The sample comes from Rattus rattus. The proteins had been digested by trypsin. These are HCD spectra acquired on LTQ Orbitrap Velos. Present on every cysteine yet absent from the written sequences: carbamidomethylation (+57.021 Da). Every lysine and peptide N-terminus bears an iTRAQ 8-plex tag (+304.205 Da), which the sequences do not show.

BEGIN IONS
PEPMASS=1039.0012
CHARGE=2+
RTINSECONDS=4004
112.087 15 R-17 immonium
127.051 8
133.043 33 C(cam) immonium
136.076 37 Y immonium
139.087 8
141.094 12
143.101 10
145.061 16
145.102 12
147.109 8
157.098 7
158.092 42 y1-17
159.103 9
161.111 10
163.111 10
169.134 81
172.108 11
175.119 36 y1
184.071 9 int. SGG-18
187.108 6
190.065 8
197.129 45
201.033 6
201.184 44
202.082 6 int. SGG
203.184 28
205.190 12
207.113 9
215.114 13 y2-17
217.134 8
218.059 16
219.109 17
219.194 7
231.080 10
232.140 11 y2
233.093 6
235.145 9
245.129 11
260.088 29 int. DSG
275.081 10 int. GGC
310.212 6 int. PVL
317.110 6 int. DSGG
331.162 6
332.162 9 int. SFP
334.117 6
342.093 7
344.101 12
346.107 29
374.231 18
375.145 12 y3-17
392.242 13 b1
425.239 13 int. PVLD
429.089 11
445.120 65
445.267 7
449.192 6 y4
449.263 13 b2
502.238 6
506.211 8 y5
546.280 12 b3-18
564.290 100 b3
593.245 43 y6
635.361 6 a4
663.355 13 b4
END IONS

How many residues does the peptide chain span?
Number of residues: 17.

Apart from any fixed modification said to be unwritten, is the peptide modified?
Nope.

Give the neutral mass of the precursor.
Taking the proton mass 1.00728 off the m/z and then multiplying by 2 gives 2075.988 Da.

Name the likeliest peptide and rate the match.
SGDVYSFPVLDSGGCGR
P(correct): 99%
Also possible: n/a

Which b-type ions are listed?
b1, b2, b3 and b4.

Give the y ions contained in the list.
y1, y2, y4, y5 and y6.